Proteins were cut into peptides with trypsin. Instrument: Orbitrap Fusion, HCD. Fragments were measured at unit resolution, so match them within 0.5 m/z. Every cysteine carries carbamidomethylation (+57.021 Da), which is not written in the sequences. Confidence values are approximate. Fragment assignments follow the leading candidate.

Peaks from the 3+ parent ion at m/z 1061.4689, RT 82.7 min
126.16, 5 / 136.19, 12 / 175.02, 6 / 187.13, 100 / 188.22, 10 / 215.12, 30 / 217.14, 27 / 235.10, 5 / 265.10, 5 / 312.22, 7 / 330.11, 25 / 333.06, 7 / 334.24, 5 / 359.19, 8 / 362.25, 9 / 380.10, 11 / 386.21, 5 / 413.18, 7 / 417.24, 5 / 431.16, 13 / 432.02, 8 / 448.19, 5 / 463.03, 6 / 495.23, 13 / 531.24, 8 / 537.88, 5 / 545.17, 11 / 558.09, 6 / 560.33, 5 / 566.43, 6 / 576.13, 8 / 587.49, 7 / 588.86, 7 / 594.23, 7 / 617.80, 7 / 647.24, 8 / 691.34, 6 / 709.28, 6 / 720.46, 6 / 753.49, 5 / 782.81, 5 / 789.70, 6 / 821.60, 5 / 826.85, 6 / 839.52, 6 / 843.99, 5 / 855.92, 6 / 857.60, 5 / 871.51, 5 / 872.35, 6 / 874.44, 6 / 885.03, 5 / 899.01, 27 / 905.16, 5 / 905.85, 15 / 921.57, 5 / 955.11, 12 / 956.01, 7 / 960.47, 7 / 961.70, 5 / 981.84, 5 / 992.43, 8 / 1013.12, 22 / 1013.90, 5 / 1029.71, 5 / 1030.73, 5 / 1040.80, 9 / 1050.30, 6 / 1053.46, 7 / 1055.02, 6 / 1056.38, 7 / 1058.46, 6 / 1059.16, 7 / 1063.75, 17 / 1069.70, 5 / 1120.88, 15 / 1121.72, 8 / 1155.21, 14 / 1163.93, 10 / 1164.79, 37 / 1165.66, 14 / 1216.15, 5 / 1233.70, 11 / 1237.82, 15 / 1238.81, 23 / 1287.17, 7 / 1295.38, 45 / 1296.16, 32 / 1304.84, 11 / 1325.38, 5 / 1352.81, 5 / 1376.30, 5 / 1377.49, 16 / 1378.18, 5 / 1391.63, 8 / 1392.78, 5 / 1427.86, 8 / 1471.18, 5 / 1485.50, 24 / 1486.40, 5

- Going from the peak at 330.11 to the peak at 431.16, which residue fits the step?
  Difference 101.05, in line with threonine (T) (residue mass 101.05).

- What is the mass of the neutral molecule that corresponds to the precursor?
  3181.385 Da, from (m/z − 1.00728) × 3.

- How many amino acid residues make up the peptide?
  Length: 28 residues.

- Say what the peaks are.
  136.19  imm(Y)
175.02  y1
187.13  a2
215.12  b2
312.22  b3-H2O
330.11  b3
359.19  y3
413.18  b4-H2O
431.16  b4
545.17  y4
576.13  b5-H2O
594.23  b5
691.34  b6-H2O
709.28  b6
871.51  y7-H2O
872.35  y7-NH3
955.11  y17^2+
1058.46  b9
1120.88  y20^2+
1155.21  y21-H2O^2+
1163.93  y21^2+
1233.70  y11
1237.82  y22^2+
1295.38  y23^2+
1391.63  y13
1392.78  y13 iso1

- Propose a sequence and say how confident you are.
  TLDTYDFSDTDICLMSAGGETSKEWSPR (confidence 99%)

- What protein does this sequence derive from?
  Aspartate-semialdehyde dehydrogenase (asd, A0AAX3W9M7), residues 56 to 83 (other genes whose proteins hold it: 1).

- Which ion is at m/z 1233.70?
  The signal at m/z 1233.70 is annotated y11: the last 11 residues (GGETSKEWSPR), charge 1+.

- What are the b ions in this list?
  b2, b3, b4, b5, b6 and b9.

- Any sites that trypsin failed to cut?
  The chain stayed uncut after K23, which makes 1.